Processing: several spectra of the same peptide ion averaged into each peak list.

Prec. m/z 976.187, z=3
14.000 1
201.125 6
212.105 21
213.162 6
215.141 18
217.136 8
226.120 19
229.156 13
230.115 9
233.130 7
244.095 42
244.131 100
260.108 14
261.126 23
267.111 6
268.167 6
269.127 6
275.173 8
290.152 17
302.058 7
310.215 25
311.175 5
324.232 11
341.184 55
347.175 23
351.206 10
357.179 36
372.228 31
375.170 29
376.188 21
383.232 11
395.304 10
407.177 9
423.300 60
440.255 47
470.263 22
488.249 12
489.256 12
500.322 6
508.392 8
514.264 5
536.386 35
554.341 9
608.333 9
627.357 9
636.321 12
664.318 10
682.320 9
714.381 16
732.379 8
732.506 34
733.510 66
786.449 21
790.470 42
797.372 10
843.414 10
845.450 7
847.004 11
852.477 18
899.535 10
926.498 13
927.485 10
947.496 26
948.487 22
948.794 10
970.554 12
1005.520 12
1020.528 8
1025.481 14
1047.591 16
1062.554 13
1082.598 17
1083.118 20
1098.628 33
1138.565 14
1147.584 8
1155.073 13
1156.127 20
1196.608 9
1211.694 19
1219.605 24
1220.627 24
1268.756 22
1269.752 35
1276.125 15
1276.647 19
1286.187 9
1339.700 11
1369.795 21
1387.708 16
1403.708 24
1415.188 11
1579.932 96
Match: DAGLMQFANGTQIPIGTLGAAISQAKPQK
Estimated probability: 99%
Calculated mass: 2925.5382 Da
Bond coverage: 15 of 28
Order not fixed by the main ion series: D1-G3, M5-Q6, A8-Q12, P14-I15, G16-T17, G19-A20, S23-A25, Q28-K29
Ion assignments: 244.10 = b3, 268.17 = PIG internal, 275.17 = y2, 324.23 = IPI internal, 347.18 = QFA internal, 357.18 = b4, 372.23 = y3, 407.18 = MQF internal, 440.26 = TQIP internal, 500.32 = y4, 554.34 = y5-NH3, 786.45 = y7, 790.47 = y16^2+, 847.00 = y17^2+, 899.54 = y8, 970.55 = y9, 1082.60 = y22^2+, 1098.63 = y11, 1156.13 = y23^2+, 1211.69 = y12, 1369.80 = y14, 1579.93 = y16

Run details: This sample is of Escherichia coli origin. Tandem mass spectra were obtained by HCD.